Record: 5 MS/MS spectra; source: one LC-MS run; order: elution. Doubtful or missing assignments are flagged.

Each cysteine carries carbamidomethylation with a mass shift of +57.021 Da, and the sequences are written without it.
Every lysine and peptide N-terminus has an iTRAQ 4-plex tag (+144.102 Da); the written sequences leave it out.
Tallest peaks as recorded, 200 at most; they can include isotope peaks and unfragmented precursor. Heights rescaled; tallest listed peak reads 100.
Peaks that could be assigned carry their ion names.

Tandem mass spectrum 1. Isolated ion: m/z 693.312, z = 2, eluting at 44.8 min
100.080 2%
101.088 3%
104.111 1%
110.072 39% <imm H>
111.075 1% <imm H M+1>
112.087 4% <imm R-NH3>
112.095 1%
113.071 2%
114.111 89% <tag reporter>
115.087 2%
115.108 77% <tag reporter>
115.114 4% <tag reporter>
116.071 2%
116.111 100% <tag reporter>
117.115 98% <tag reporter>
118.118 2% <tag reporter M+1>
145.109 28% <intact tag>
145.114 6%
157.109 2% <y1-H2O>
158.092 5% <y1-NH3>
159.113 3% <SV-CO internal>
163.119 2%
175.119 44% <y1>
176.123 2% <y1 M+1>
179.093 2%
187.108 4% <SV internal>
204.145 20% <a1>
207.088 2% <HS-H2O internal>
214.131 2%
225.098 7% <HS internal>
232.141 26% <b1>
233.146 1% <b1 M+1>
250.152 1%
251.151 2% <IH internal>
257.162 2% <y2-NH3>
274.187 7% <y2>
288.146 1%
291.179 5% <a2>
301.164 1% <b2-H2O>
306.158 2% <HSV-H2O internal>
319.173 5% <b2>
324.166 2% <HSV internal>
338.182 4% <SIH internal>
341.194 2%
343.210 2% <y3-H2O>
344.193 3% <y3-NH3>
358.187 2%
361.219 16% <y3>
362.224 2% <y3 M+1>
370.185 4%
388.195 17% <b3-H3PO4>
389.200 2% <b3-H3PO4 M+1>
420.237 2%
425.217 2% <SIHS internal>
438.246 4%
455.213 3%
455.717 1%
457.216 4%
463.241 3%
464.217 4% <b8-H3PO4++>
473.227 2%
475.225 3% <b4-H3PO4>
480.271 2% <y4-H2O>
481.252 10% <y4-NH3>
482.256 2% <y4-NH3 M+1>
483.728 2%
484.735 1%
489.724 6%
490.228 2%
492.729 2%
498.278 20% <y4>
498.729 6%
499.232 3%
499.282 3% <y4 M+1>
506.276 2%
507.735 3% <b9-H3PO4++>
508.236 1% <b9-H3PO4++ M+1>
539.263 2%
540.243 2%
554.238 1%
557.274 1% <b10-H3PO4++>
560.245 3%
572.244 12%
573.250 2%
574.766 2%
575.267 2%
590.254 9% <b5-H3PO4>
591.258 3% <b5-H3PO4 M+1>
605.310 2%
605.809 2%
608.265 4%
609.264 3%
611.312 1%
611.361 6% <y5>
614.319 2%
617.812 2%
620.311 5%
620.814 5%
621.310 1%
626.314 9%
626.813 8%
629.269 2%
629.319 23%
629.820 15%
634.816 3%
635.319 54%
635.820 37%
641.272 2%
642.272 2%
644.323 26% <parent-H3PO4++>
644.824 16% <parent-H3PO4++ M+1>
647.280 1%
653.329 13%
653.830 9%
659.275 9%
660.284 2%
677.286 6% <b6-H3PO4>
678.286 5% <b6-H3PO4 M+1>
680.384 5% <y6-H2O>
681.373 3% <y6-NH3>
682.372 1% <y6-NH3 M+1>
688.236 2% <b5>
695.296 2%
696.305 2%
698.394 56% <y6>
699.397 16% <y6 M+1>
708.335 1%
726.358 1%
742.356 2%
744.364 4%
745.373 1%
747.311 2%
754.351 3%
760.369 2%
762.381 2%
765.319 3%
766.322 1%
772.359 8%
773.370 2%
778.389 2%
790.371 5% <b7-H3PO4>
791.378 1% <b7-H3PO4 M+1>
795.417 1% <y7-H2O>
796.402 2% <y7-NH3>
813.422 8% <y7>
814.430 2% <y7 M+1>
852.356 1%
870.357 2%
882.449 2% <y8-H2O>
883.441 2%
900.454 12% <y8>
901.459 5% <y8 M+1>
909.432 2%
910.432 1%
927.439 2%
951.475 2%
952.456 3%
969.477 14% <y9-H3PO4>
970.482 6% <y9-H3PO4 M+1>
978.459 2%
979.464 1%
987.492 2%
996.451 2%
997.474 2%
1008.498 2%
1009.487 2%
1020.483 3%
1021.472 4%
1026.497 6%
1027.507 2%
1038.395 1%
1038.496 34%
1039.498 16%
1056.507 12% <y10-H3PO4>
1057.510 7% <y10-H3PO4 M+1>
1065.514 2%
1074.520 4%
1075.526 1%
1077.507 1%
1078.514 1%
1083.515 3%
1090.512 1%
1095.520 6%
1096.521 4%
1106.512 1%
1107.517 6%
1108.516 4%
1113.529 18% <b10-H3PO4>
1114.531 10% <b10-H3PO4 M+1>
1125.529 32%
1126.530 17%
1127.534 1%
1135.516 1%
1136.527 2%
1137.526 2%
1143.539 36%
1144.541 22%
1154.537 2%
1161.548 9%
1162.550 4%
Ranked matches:
1. SSS[+79.9663]SDSIHSVR - probable, 95%

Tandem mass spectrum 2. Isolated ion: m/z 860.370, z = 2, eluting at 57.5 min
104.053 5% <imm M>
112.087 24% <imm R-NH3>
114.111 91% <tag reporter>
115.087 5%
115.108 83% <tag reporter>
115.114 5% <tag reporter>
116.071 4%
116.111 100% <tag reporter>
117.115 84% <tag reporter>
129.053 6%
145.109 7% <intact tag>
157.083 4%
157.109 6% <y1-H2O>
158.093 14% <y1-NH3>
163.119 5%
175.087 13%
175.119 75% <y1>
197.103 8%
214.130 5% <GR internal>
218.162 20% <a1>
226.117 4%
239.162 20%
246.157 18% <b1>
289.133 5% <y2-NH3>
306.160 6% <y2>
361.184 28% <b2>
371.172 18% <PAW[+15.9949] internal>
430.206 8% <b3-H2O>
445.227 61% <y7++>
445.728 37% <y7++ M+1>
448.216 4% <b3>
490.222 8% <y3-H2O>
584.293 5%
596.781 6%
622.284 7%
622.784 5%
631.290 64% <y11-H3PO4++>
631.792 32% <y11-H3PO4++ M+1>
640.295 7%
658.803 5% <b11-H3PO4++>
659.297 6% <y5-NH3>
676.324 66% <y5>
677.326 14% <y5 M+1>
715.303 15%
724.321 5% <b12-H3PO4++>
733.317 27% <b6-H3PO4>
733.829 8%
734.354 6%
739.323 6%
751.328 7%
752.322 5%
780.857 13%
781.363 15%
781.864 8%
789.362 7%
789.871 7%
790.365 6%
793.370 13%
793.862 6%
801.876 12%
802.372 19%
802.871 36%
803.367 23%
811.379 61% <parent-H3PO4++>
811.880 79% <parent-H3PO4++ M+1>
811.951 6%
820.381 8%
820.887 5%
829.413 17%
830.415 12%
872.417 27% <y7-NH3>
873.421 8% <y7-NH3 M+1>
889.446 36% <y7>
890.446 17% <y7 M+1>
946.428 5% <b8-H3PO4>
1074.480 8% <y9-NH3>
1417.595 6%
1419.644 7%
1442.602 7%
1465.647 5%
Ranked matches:
1. TDST[+79.9663]SDGRPAW[+15.9949]MR - uncertain, 40%
2. TDST[+79.9663]SDGRPAWM[+15.9949]R - outside chance, 35%
3. TDS[+79.9663]TSDGRPAWM[+15.9949]R - outside chance, 20%
Same sequence; the site is what is uncertain.

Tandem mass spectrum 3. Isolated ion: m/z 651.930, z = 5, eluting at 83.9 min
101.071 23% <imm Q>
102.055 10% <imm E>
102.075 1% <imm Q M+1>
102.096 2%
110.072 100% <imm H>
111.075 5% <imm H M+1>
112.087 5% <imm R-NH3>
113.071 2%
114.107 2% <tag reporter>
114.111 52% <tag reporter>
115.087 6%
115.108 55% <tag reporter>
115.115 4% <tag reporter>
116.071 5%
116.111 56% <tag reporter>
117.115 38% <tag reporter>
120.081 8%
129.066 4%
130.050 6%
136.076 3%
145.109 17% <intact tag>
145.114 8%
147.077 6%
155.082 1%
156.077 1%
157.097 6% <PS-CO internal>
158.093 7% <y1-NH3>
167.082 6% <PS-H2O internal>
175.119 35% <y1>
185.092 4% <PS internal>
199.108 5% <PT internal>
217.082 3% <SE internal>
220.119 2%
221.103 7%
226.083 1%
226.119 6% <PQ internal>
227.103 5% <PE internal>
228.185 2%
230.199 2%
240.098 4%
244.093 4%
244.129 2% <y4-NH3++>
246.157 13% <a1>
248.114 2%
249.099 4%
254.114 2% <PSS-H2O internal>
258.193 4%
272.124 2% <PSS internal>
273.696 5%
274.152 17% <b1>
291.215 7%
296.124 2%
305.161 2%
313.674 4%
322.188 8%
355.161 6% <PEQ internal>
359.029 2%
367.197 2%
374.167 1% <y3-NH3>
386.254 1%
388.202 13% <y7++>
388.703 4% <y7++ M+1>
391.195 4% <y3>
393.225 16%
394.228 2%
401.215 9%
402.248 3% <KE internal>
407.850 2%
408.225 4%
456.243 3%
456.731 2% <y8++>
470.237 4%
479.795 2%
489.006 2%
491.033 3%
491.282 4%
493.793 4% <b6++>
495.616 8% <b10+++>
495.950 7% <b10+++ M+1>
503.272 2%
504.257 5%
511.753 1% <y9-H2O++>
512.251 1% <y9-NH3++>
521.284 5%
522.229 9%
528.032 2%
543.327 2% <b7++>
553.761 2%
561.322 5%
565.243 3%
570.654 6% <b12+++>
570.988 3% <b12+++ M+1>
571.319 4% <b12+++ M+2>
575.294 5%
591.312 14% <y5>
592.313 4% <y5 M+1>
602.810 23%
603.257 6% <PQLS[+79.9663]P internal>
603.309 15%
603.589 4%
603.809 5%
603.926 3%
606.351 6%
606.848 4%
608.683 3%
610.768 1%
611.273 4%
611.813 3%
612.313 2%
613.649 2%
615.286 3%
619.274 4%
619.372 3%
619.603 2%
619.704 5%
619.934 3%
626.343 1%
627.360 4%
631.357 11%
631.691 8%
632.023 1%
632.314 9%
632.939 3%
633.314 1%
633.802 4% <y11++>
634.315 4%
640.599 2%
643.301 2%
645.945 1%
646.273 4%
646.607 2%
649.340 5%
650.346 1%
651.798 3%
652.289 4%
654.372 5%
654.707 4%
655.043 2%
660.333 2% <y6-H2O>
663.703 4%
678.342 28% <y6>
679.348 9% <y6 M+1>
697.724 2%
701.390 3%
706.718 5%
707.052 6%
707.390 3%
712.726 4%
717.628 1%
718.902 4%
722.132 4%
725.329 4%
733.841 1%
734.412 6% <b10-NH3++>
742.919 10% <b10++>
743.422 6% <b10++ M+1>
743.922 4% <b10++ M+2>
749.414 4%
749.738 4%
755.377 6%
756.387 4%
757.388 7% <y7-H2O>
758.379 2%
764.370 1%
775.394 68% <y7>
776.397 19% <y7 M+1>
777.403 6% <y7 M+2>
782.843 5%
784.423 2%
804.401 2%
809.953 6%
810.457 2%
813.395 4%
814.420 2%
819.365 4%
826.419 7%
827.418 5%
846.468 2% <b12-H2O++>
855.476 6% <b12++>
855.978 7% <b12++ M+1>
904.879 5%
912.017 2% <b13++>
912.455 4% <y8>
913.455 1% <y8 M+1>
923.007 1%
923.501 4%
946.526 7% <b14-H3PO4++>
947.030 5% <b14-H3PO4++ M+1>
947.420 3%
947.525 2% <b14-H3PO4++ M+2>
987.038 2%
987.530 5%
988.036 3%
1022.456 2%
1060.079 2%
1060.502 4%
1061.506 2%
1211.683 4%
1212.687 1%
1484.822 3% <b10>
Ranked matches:
1. EPTIKEVQRDPQLS[+79.9663]PEQHPSSLSER - probable, 90%

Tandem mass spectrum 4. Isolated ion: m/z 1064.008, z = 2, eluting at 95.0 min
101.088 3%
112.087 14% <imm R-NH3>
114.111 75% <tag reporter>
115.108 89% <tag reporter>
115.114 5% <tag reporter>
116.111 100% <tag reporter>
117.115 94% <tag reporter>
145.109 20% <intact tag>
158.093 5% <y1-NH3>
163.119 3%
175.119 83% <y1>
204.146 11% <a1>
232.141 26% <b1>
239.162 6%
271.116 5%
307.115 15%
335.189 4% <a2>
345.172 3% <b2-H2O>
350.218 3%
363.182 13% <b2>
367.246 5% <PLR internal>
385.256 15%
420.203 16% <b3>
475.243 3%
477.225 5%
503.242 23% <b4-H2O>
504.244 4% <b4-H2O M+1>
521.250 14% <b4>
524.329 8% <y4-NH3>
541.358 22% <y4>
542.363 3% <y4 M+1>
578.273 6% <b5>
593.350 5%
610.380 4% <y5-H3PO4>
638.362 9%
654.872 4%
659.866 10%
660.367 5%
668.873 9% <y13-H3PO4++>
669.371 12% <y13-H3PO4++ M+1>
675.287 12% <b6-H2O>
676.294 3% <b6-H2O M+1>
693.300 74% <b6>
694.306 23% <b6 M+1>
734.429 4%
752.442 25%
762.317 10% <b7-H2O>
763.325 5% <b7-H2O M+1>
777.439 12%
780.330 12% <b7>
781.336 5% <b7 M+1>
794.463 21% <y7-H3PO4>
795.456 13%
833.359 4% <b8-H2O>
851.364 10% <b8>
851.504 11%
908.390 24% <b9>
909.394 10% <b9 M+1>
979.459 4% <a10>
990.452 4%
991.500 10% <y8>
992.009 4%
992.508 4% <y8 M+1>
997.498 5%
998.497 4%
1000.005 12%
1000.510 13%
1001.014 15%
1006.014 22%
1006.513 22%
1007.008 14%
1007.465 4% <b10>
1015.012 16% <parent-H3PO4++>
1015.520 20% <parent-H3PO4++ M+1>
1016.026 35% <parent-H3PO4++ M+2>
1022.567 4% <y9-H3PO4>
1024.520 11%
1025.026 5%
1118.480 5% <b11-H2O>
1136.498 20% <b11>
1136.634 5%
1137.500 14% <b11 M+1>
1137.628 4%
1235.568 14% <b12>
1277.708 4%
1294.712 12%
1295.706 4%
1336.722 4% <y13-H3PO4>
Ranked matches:
1. SMGTGDSAGVEVPSS[+79.9663]PLRR - probable, 95%

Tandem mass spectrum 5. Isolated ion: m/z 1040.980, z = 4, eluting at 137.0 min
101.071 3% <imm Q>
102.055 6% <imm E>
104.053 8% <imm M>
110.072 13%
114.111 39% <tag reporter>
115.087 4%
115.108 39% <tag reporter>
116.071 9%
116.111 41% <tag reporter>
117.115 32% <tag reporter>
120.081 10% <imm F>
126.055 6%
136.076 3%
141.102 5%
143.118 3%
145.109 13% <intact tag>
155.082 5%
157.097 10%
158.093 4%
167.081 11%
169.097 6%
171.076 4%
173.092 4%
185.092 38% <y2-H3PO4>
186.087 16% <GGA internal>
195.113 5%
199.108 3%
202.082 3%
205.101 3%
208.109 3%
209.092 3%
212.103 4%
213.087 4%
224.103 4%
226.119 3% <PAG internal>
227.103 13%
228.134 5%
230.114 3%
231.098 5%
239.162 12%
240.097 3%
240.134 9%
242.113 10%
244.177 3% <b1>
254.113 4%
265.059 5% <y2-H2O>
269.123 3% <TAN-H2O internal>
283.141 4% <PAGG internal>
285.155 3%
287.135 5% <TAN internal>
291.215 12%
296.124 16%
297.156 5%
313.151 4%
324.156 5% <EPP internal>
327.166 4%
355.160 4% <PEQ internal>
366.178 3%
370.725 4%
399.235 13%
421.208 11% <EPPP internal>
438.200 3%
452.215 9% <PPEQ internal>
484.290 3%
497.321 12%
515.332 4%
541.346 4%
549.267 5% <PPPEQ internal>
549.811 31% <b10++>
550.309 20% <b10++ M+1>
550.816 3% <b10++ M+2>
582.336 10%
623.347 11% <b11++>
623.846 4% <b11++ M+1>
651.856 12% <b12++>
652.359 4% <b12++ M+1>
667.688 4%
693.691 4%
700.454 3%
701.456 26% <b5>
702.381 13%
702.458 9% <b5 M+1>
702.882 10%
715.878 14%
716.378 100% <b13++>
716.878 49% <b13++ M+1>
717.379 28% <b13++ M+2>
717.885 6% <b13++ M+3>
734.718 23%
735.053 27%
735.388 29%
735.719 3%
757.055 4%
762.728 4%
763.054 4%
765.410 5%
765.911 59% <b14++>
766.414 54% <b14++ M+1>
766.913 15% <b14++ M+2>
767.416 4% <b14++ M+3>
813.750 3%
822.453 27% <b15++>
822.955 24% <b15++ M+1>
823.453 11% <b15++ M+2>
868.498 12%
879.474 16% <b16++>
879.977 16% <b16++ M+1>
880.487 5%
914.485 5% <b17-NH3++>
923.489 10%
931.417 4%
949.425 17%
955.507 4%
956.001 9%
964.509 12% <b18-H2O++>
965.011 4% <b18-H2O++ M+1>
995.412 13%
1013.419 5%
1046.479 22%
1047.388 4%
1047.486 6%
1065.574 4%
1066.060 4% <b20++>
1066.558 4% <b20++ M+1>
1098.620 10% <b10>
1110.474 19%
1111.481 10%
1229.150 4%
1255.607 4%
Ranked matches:
1. VGGAKPAGGDFGEVLNSTANATSTM[+15.9949]TTEPPPEQMTES[+79.9663]P - favoured, 70%
2. VGGAKPAGGDFGEVLNSTANAT[+79.9663]STMTTEPPPEQM[+15.9949]TESP - outside chance, 15%
Same sequence; the site is what is uncertain.

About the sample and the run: Derived from Mus musculus. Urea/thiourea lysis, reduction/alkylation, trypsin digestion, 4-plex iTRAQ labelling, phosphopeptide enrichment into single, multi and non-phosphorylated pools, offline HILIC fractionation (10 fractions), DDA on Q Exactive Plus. The sample: material: primary astrocytes; extract: singly phosphorylated peptides; fraction: 2. Protein digestion was performed with trypsin.